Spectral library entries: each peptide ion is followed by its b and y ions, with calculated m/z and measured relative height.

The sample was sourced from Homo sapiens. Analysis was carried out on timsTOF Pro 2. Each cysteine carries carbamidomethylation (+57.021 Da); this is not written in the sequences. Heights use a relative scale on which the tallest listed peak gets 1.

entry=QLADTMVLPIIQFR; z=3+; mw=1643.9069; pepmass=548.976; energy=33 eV
peak_mz	Relative intensity	Annotation
322.187	0.356	y2
387.237	0.475	y6 2+
450.246	0.201	y3
529.262	0.209	b5
563.330	0.432	y4
660.302	0.453	b6
676.414	0.147	y5
759.371	0.209	b7
773.467	1.000	y6
886.551	0.140	y7
END

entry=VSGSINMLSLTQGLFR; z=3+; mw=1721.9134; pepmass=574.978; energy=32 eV
peak_mz	Relative intensity	Annotation
244.129	1.000	b3
417.745	0.961	y7 2+
492.293	0.495	y4
620.352	0.738	y5
689.329	0.466	b7
696.887	0.738	y12 2+
721.399	0.602	y6
802.413	0.777	b8
834.483	0.796	y7
921.515	0.874	y8
END

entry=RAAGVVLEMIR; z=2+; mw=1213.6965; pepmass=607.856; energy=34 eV
peak_mz	Relative intensity	Annotation
356.204	0.495	b4
419.243	0.199	y3
455.272	0.260	b5
554.341	0.213	b6
661.370	0.227	y5
667.425	0.260	b7
760.439	0.505	y6
796.468	1.000	b8
859.507	0.177	y7
927.508	0.177	b9
987.566	0.325	y9
1040.592	0.455	b10
1058.603	0.184	y10
END

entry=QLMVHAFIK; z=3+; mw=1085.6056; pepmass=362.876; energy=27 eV
peak_mz	Relative intensity	Annotation
260.197	0.561	y2
308.184	0.536	y5 2+
357.719	0.296	y6 2+
373.190	0.393	b3
407.265	0.505	y3
423.239	0.138	y7 2+
472.259	0.479	b4
478.302	1.000	y4
479.781	0.337	y8 2+
609.318	0.383	b5
615.361	0.663	y5
680.355	0.373	b6
714.430	0.444	y6
845.470	0.112	y7
END

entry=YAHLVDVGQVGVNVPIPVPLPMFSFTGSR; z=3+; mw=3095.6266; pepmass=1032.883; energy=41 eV
peak_mz	Relative intensity	Annotation
372.167	0.391	b3
420.220	0.184	y4
485.251	0.305	b4
515.245	0.529	y9 2+
541.785	0.356	b10 2+
570.296	0.540	b11 2+
584.319	0.512	b5
619.830	0.776	b12 2+
620.313	0.460	y11 2+
654.321	0.310	y6
669.847	0.546	y12 2+
676.852	0.799	b13 2+
699.346	0.615	b6
718.374	0.902	y13 2+
726.386	1.000	b14 2+
774.912	0.466	b15 2+
774.916	0.408	y14 2+
798.414	0.391	b7
823.442	0.902	y15 2+
831.454	0.793	b16 2+
855.436	0.259	b8
872.976	0.368	y16 2+
929.515	0.494	b18 2+
929.998	0.391	y17 2+
983.495	0.316	b9
1008.043	0.408	y19 2+
1029.482	0.368	y9
1057.577	0.535	y20 2+
1082.563	0.236	b10
1121.606	0.121	y21 2+
1139.584	0.236	b11
1142.566	0.362	y10
1238.653	0.172	b12
1239.619	0.351	y11
1306.699	0.276	y25 2+
1338.688	0.259	y12
1352.696	0.362	b13
1435.740	0.391	y13
1451.764	0.115	b14
1548.824	0.322	y14
1645.877	0.172	y15
END

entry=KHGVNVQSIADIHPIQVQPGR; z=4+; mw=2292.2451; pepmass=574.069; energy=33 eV
peak_mz	Relative intensity	Annotation
422.251	0.277	b4
447.761	0.391	y8 2+
457.252	0.236	y4
516.291	0.568	y9 2+
536.294	0.655	b5
556.320	0.436	y5
630.346	0.432	y11 2+
635.362	0.304	b6
684.379	0.523	y6
765.923	0.500	y14 2+
797.463	0.286	y7
829.952	0.327	y15 2+
850.453	0.486	b8
879.487	0.455	y16 2+
894.516	1.000	y8
963.537	0.164	b9
1031.563	0.314	b19 2+
1031.574	0.191	y9
1034.574	0.173	b10
1149.601	0.359	b11
1262.685	0.382	b12
END

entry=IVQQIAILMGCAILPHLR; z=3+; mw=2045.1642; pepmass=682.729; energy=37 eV
peak_mz	Relative intensity	Annotation
261.661	0.288	y4 2+
288.203	0.288	y2
341.218	0.229	b3
425.262	0.323	y3
469.277	0.370	b4
490.279	0.386	y8 2+
518.790	0.248	y9 2+
522.315	0.571	y4
582.361	0.157	b5
584.310	0.215	y10 2+
635.399	1.000	y5
640.852	0.450	y11 2+
653.398	0.403	b6
697.394	0.244	y12 2+
732.913	0.351	y13 2+
748.483	0.377	y6
766.482	0.229	b7
789.455	0.190	y14 2+
819.520	0.330	y7
853.484	0.176	y15 2+
879.566	0.204	b8
917.513	0.183	y16 2+
967.047	0.152	y17 2+
979.551	0.304	y8
1010.607	0.166	b9
1036.572	0.550	y9
1067.628	0.047	b10
1167.613	0.213	y10
1280.697	0.162	y11
1411.780	0.166	b13
1464.818	0.094	y13
END

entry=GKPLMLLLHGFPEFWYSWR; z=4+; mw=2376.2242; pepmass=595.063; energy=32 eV
peak_mz	Relative intensity	Annotation
361.198	0.680	y2
399.190	0.877	y5 2+
448.230	0.565	y3
604.355	0.869	b11 2+
611.294	0.631	y4
640.385	0.475	b6
652.881	0.861	b12 2+
717.402	0.090	b13 2+
753.469	0.426	b7
790.937	0.828	b14 2+
797.373	1.000	y5
866.553	0.721	b8
944.441	0.148	y6
1060.634	0.492	b10
1207.702	0.394	b11
END

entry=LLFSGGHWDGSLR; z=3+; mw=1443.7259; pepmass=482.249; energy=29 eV
peak_mz	Relative intensity	Annotation
432.257	0.257	y4
435.714	0.733	y7 2+
492.736	0.461	y9 2+
536.252	0.565	y10 2+
547.283	0.372	y5
579.272	1.000	b11 2+
609.786	0.613	y11 2+
666.328	0.440	y12 2+
733.363	0.351	y6
870.422	0.377	y7
1071.497	0.063	y10
END

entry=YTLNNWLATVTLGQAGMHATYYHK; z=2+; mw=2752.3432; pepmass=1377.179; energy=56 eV
peak_mz	Relative intensity	Annotation
284.172	0.770	y2
447.235	1.000	y3
606.288	0.678	b5
610.298	0.437	y4
792.367	0.230	b6
919.442	0.644	y7
1077.536	0.379	b9
1107.504	0.483	y9
1178.541	0.598	y10
1363.621	0.954	y12
END